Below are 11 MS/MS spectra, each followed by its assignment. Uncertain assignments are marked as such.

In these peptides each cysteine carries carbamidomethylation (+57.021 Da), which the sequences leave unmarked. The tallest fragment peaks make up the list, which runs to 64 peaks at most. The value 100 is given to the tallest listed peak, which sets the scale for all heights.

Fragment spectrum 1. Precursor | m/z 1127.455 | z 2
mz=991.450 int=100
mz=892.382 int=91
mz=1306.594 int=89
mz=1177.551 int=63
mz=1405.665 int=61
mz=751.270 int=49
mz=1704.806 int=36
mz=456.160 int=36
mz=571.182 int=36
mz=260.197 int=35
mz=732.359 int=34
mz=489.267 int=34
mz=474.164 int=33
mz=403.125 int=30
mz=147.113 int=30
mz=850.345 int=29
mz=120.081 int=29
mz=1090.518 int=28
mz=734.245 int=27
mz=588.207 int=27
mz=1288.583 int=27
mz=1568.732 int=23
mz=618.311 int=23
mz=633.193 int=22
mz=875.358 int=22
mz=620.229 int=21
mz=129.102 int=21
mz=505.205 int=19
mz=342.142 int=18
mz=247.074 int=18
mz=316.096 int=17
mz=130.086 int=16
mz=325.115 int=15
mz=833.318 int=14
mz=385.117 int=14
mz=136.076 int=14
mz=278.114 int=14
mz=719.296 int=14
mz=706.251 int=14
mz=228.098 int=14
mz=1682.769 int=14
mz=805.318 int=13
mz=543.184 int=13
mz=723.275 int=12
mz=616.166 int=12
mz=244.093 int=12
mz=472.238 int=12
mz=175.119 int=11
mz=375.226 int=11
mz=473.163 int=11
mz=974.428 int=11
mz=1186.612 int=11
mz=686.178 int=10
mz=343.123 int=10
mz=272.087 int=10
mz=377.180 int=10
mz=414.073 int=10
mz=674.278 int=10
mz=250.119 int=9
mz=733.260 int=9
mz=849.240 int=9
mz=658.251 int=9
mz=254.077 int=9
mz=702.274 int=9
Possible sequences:
* MDS[Phospho]SANYVESVVCNENDLK [0.95]
Elemental formula: C88H141N24O39PS2 | Explained intensity: 69% | Order not shown by the fragments: M1-D2, S4-A5
Ion assignments: 991.45 y8; 892.38 y7; 1306.59 y11; 1177.55 y10; 1405.67 y12; 751.27 b7-H3PO4; 260.20 y2; 732.36 y6; 489.27 y4; 474.16 b5-H3PO4; 403.13 b4-H3PO4; 147.11 y1; 850.35 b8-H3PO4; 1090.52 y9; 588.21 b6-H3PO4; 1288.58 y11-H2O; 1568.73 y13; 618.31 y5; 875.36 y7-NH3; 129.10 y1-H2O; 247.07 b2; 316.10 b3-H3PO4; 130.09 y1-NH3; 136.08 imm. Y; 278.11 int(NY); 1682.77 y14; 244.09 int(NE); 472.24 y4-NH3; 375.23 y3; 473.16 int(NEND); 974.43 y8-NH3; 686.18 b6; 377.18 int(NYV); 414.07 b3; 250.12 int(NY-CO); 849.24 b7

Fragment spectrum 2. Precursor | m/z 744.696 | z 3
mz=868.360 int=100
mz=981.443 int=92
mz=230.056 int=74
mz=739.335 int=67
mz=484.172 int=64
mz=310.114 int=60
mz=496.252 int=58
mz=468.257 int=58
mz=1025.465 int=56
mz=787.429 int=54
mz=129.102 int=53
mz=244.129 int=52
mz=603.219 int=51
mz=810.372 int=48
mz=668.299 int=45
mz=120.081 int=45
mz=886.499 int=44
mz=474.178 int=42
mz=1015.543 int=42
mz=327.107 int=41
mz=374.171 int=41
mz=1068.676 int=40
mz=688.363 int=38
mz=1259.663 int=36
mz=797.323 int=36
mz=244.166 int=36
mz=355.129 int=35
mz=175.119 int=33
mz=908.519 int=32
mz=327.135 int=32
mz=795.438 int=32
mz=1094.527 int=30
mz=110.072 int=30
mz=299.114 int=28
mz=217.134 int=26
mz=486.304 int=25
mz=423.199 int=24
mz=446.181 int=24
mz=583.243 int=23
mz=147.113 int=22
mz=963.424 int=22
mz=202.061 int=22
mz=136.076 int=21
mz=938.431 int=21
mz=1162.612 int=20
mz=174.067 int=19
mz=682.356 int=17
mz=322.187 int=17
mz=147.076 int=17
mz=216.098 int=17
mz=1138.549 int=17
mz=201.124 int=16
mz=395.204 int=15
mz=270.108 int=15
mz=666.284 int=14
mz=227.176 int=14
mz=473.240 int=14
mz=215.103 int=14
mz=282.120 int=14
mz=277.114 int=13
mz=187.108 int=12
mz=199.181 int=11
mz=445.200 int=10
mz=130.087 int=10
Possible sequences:
* EHGDLNMAILLSQAAGDSSFR [0.75]
Ion assignments: 868.36 b8; 981.44 b9; 739.34 y7; 310.11 int(HGD); 496.25 y4; 1025.47 y10; 810.37 y8; 668.30 y6; 120.08 imm. F; 797.32 b7; 175.12 y1; 1094.53 b10; 110.07 imm. H; 423.20 int(HGDL); 963.42 b9-H2O; 938.43 y9; 322.19 y2; 1138.55 y11; 666.28 b6

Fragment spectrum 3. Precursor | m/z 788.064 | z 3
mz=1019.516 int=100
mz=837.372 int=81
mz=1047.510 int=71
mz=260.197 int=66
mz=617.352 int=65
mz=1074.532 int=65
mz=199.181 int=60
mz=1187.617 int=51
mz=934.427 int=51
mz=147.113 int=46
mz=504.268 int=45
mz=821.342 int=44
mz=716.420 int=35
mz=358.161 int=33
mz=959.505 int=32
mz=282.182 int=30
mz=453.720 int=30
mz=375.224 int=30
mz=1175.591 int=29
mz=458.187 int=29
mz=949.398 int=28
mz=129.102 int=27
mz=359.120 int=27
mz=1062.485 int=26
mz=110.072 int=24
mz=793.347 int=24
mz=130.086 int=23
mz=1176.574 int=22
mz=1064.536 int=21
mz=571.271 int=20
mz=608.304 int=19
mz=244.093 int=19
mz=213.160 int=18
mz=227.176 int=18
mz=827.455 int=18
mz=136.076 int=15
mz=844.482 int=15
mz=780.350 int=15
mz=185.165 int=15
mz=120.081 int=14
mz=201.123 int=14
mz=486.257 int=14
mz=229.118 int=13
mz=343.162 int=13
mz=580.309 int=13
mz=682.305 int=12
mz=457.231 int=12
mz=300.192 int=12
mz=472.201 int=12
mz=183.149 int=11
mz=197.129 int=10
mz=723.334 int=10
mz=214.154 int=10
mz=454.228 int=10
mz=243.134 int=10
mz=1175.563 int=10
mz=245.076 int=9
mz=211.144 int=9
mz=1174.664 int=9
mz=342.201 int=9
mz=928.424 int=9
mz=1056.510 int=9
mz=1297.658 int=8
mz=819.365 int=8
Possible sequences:
* LLDEHN[Deamidated]GGPLQLDDQVIEDIK [0.98]
Elemental formula: C102H164N26O38 | Explained intensity: 77% | Order not shown by the fragments: E4-H5
Ion assignments: 1019.52 a10; 837.37 b8; 1047.51 b10; 260.20 y2; 617.35 y5; 1074.53 y9; 199.18 a2; 1187.62 y10; 934.43 b9; 147.11 y1; 504.27 y4; 716.42 y6; 358.16 int(LDE); 959.51 y8; 375.22 y3; 458.19 int(DDQV); 129.10 y1-H2O; 359.12 int(DDQ); 110.07 imm. H; 130.09 y1-NH3; 608.30 b5; 244.09 int(DQ); 213.16 int(VI); 227.18 b2; 827.46 y7-NH3; 844.48 y7; 780.35 b7; 185.17 int(VI-CO); 201.12 int(LD-CO); 486.26 y4-H2O; 229.12 int(LD); 343.16 int(DQV); 580.31 a5; 457.23 int(VIED); 472.20 int(QLDD); 183.15 int(PL-CO); 723.33 b6; 243.13 int(IE); 1175.56 b11; 245.08 int(DE); 211.14 int(PL); 342.20 b3; 1297.66 y11-H2O; 819.37 b8-H2O

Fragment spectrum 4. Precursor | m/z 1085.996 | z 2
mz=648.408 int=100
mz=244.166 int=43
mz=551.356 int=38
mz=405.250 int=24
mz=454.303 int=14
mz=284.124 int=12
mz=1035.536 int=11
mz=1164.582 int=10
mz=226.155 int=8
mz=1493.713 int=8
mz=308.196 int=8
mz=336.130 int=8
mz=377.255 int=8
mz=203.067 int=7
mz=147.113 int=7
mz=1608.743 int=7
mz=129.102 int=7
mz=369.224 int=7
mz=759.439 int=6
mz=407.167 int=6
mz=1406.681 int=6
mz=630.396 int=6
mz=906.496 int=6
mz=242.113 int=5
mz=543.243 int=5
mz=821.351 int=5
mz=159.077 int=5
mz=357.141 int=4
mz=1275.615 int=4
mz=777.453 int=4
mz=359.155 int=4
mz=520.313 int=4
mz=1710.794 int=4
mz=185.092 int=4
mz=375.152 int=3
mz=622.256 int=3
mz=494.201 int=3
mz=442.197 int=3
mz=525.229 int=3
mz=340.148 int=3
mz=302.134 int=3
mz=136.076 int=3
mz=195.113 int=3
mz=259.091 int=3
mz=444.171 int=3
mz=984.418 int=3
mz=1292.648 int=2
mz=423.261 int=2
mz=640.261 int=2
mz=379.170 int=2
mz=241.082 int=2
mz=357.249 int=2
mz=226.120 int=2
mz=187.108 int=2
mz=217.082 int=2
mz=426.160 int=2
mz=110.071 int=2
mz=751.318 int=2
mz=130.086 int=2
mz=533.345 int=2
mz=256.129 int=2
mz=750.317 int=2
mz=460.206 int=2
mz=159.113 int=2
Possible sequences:
* DSVGTTDSNQEEEEPPPLPK with an M+2 precursor [0.99]
Elemental formula: C90H141N23O39 | Explained intensity: 79% | Order not shown by the fragments: D1-S2
Ion assignments: 648.41 y6; 244.17 y2; 551.36 y5; 405.25 int(PPPL); 454.30 y4; 284.12 b3-H2O; 1035.54 y9; 1164.58 y10; 226.16 y2-H2O; 1493.71 y13; 308.20 int(PPL); 203.07 b2; 147.11 y1; 1608.74 y14; 129.10 y1-H2O; 759.44 y7-H2O; 1406.68 y12; 906.50 y8; 543.24 b6-H2O; 159.08 int(GT); 1275.62 y11-NH3; 777.45 y7; 359.16 b4; 375.15 int(GTTD); 442.20 b5-H2O; 302.13 b3; 195.11 int(PP); 259.09 int(EE); 1292.65 y11; 241.08 int(EE-H2O); 357.25 y3; 187.11 int(SV); 217.08 int(TD); 130.09 y1-NH3; 460.21 b5; 159.11 int(SV-CO)

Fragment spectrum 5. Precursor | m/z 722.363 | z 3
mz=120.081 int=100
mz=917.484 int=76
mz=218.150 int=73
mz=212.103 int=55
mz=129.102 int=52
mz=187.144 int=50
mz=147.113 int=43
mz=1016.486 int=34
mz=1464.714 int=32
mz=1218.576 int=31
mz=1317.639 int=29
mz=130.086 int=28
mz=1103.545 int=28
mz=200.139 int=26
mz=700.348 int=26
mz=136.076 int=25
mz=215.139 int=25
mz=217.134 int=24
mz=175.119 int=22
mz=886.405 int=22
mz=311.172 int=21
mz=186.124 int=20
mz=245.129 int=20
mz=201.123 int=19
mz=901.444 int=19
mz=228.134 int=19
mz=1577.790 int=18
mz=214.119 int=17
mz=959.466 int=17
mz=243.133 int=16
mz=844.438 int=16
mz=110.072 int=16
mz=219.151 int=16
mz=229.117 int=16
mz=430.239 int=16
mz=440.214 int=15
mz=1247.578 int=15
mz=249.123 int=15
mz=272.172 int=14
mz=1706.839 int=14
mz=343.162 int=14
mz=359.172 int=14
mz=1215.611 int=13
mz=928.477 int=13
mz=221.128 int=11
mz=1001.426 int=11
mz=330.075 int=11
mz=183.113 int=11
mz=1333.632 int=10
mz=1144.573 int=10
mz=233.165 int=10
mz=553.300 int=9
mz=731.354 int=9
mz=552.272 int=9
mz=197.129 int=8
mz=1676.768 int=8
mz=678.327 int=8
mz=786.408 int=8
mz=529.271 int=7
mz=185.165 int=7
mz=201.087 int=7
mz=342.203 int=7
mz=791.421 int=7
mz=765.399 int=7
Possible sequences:
* FPNVELFVDGEPYRAPDAK with an M+1 precursor [0.99]
Elemental formula: C100H146N24O30 | Explained intensity: 64% | Order not shown by the fragments: F1-P2, G10-E11, P12-D17
Ion assignments: 120.08 imm. F; 917.48 y8; 218.15 y2; 212.10 int(PN); 129.10 y1-H2O; 147.11 y1; 1464.71 y13; 1218.58 y11; 1317.64 y12; 130.09 y1-NH3; 1103.55 y10; 200.14 y2-H2O; 136.08 imm. Y; 215.14 int(EL-CO); 217.13 a2; 311.17 int(PNV); 186.12 int(NV-CO); 245.13 b2; 201.12 y2-NH3; 1577.79 y14; 214.12 int(NV); 243.13 int(EL); 229.12 int(VE); 440.21 int(PNVE); 1706.84 y15; 343.16 int(NVE); 359.17 b3; 553.30 int(PNVEL); 552.27 y10++; 342.20 int(VEL)

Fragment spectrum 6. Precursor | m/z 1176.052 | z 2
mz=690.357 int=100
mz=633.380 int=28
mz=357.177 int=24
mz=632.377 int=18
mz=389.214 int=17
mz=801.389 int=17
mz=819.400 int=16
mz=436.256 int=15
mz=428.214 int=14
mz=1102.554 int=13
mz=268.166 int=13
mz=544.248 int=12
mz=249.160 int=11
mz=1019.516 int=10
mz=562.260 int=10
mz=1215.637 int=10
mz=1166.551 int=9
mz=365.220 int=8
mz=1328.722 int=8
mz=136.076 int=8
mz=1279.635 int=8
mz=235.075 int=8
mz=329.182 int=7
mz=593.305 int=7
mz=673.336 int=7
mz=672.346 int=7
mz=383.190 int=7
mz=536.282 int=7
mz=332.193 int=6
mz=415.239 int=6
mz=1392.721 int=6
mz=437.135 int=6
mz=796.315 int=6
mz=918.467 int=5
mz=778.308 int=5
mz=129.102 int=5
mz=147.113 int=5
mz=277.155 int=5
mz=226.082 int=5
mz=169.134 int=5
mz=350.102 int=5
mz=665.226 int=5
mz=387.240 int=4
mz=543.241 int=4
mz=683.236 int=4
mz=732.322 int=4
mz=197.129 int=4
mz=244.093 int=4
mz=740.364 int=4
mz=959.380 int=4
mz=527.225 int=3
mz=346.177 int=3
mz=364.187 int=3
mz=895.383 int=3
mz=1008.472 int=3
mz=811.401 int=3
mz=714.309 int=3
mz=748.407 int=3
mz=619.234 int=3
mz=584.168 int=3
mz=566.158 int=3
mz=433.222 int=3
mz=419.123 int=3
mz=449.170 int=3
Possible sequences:
* YISM[Dioxidation]SDMVLIM[Oxidation]TVEPGFGGQK [0.50]
* YISMSDM[Dioxidation]VLIM[Oxidation]TVEPGFGGQK [0.40]
The doubt is over which residue is modified.
Ion assignments for the first candidate: 690.36 y7; 389.21 y4; 801.39 y8-H2O; 819.40 y8; 1102.55 y11-CH4SO; 544.25 int(PGFGGQ); 249.16 a2; 1019.52 y10; 1215.64 y12-CH4SO; 1166.55 y11; 1328.72 y13-CH4SO; 136.08 imm. Y; 1279.64 y12; 593.31 y6; 673.34 y7-NH3; 383.19 int(VEPG); 536.28 y5; 332.19 y3; 1392.72 y13; 918.47 y9; 129.10 y1-H2O; 147.11 y1; 277.16 b2; 959.38 b8; 346.18 b3-H2O; 364.19 b3

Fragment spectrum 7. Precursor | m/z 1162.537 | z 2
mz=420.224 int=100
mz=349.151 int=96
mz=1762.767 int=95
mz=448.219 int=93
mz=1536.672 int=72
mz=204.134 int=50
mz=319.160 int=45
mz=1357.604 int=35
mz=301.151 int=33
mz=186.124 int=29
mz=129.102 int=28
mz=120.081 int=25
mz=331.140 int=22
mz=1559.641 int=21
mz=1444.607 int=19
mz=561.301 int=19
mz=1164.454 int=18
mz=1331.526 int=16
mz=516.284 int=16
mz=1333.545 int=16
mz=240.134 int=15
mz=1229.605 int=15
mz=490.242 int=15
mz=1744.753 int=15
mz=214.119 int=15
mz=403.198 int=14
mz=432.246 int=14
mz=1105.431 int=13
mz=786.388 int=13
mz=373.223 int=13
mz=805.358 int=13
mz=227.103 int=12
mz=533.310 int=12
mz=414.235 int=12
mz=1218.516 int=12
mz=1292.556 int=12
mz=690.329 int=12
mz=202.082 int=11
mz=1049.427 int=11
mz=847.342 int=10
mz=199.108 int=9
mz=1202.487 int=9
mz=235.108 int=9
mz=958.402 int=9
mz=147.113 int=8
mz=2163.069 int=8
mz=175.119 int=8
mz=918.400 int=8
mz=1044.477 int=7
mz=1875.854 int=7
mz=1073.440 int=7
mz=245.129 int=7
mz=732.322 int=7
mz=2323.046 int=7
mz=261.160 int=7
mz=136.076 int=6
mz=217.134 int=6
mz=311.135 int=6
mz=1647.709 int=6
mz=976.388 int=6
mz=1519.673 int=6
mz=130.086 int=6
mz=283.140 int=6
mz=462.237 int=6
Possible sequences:
* FSNVIPEPFKDEDDEEIDGK with an M+1 precursor [0.99]
Elemental formula: C102H151N23O39 | Explained intensity: 72% | Order not shown by the fragments: F1-S2, P6-E7, P8-F9, E12-D13
Ion assignments: 420.22 a4; 349.15 b3; 1762.77 b15; 448.22 b4; 1536.67 y13; 204.13 y2; 319.16 y3; 301.15 y3-H2O; 186.12 y2-H2O; 129.10 y1-H2O; 120.08 imm. F; 331.14 b3-H2O; 561.30 b5; 1164.45 y10; 214.12 int(NV); 432.25 y4; 373.22 int(PFK); 805.36 y7; 227.10 int(PE); 533.31 a5; 414.24 y4-H2O; 1292.56 y11; 690.33 y6; 202.08 int(SN); 1049.43 y9; 199.11 int(PE-CO); 235.11 b2; 147.11 y1; 1875.85 y16; 245.13 int(PF); 732.32 int(PFKDED); 217.13 int(PF-CO); 1647.71 y14-H2O; 130.09 y1-NH3

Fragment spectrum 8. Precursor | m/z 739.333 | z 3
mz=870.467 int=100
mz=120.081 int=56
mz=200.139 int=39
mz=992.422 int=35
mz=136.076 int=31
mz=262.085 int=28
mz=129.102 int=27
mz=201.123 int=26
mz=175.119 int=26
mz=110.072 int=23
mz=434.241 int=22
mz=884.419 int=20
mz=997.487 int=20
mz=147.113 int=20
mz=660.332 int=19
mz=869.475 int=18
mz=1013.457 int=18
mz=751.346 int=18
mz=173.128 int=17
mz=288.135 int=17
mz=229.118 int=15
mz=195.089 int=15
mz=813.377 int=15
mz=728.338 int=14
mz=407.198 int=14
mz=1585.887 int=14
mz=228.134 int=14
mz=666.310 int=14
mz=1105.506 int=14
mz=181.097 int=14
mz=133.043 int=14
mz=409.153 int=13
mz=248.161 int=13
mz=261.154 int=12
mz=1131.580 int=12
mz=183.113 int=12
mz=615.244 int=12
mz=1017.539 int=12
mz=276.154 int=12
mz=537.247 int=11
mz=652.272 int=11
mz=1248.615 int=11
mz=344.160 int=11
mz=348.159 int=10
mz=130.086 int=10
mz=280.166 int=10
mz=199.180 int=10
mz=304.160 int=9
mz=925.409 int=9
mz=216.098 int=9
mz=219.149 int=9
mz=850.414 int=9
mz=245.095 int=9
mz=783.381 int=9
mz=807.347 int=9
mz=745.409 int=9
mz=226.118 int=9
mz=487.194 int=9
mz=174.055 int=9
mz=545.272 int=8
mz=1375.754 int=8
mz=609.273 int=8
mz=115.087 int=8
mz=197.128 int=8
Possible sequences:
* GHYEQLNTCVEAFSTAMEK with an M+1 precursor [0.99]
Elemental formula: C94H143N25O33S2 | Explained intensity: 31% | Order not shown by the fragments: G1-H2, Y3-E4, N7-V10, S14-A16
Ion assignments: 120.08 imm. F; 136.08 imm. Y; 129.10 y1-H2O; 110.07 imm. H; 884.42 y8; 147.11 y1; 1013.46 y9; 195.09 b2; 813.38 y7; 728.34 b6; 407.20 y3; 666.31 y6; 133.04 imm. C(cam); 615.24 b5; 276.15 y2; 130.09 y1-NH3; 925.41 b8-H2O; 487.19 b4

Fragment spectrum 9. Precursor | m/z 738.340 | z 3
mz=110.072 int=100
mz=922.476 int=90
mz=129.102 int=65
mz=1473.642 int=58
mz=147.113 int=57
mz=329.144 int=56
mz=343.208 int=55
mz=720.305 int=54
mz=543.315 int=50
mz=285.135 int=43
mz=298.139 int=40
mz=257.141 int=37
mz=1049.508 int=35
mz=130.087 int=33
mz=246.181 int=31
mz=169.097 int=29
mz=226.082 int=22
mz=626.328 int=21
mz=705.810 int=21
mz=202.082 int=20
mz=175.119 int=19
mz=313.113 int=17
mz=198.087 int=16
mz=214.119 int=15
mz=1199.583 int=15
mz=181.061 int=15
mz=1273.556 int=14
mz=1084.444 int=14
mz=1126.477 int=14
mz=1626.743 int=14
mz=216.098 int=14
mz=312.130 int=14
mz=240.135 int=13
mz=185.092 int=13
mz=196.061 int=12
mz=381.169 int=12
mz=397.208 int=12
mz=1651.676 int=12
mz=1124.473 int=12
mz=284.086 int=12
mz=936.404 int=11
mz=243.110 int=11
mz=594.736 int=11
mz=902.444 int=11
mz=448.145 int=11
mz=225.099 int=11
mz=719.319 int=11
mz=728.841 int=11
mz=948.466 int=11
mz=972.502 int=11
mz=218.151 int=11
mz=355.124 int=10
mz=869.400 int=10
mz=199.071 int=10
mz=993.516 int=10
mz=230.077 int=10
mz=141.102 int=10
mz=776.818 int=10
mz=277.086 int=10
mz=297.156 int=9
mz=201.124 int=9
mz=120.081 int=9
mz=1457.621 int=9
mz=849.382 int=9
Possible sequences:
* QNSQQTDTEAHNSEVPAEVK with an M+1 precursor [0.80]
Ion assignments: 110.07 imm. H; 129.10 y1-H2O; 147.11 y1; 543.32 y5; 298.14 int(PAE); 130.09 y1-NH3; 246.18 y2; 226.08 b2-NH3; 313.11 b3-NH3; 312.13 b3-H2O; 397.21 int(EVPA); 243.11 b2; 225.10 b2-H2O; 972.50 y9; 869.40 y16-NH3++; 776.82 b14-H2O++

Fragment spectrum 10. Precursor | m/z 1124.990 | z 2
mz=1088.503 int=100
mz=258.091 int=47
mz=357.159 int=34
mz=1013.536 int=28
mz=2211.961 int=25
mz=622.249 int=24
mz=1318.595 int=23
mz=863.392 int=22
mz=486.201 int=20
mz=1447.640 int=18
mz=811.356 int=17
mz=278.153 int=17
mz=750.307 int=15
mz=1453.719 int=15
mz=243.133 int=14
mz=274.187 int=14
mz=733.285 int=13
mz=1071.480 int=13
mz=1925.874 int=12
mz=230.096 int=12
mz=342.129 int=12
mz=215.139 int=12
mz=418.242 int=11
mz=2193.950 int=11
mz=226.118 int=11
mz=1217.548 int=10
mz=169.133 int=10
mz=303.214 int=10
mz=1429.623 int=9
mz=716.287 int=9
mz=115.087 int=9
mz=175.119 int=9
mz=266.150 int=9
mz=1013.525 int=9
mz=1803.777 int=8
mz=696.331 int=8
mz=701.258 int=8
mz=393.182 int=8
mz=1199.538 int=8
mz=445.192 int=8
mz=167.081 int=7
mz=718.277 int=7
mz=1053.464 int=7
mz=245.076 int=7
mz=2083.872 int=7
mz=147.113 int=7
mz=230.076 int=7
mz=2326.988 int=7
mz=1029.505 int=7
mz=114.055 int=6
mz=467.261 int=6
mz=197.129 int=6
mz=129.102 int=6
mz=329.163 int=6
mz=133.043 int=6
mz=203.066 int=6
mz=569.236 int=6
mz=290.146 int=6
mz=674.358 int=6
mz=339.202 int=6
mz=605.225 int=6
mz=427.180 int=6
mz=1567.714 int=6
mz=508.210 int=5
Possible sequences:
* LEDSPCVETEPQLQNDDMK with an M+1 precursor [0.99]
Elemental formula: C91H146N24O38S2 | Explained intensity: 65% | Order not shown by the fragments: L1-E2, D3-S4, P5-V7, P11-Q12
Ion assignments: 1088.50 y9; 258.09 int(PC); 357.16 int(PCV); 622.25 y5; 1318.60 y11; 863.39 y7; 486.20 int(PCVE); 1447.64 y12; 278.15 y2; 750.31 y6; 243.13 b2; 733.29 y6-NH3; 1071.48 y9-NH3; 230.10 int(PC-CO); 215.14 a2; 226.12 int(PQ); 1217.55 y10; 1429.62 y12-H2O; 716.29 int(PCVETE); 1803.78 y15; 696.33 int(PQLQND); 393.18 y3; 1199.54 y10-H2O; 445.19 b4; 245.08 int(ED); 2083.87 b18-H2O; 147.11 y1; 230.08 int(ND); 467.26 int(PQLQ); 129.10 y1-H2O; 133.04 imm. C(cam); 203.07 int(DS); 339.20 int(PQL); 605.23 y5-NH3; 427.18 b4-H2O; 508.21 y4

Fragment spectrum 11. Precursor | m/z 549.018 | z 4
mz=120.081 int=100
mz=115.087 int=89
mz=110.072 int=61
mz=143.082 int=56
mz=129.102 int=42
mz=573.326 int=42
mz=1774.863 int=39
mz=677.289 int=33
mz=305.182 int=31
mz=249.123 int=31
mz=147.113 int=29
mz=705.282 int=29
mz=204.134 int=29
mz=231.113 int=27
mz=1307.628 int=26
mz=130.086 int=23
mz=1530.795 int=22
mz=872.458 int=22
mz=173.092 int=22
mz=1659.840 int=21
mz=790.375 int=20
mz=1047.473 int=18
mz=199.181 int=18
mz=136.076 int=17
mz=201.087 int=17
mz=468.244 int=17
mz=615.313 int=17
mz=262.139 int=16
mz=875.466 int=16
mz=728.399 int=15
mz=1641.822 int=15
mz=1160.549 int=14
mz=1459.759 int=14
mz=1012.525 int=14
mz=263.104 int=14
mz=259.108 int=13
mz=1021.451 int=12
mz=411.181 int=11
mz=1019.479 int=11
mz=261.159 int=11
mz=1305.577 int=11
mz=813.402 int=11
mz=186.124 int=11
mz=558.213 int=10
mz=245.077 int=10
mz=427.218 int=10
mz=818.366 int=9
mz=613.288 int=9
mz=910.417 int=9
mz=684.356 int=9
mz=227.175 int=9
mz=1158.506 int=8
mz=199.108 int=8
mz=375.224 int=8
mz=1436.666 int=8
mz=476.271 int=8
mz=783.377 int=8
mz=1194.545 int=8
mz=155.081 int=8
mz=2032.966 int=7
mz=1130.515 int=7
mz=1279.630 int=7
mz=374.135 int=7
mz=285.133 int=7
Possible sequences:
* AAEFDEAGRPHHFLFYTGK [0.99]
Elemental formula: C102H141N27O28 | Explained intensity: 60% | Order not shown by the fragments: E3-F4, G8-H11
Ion assignments: 120.08 imm. F; 115.09 a2; 110.07 imm. H; 143.08 b2; 129.10 y1-H2O; 1774.86 y15; 305.18 y3; 147.11 y1; 204.13 y2; 130.09 y1-NH3; 1530.80 y13; 173.09 int(AE-CO); 1659.84 y14; 136.08 imm. Y; 201.09 int(AE); 468.24 y4; 615.31 y5; 875.47 y7; 728.40 y6; 1641.82 y14-H2O; 1459.76 y12; 1012.53 y8; 263.10 int(FD); 261.16 int(FL); 186.12 y2-H2O; 245.08 int(DE); 2032.97 y17-H2O; 285.13 int(HF)

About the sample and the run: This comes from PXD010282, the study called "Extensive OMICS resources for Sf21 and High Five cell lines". Species listed for the study: Spodoptera frugiperda and Trichoplusia ni. Enzyme: trypsin. These are deconvoluted peaks, so an ion of higher charge, the precursor included, can appear at its 1+ m/z.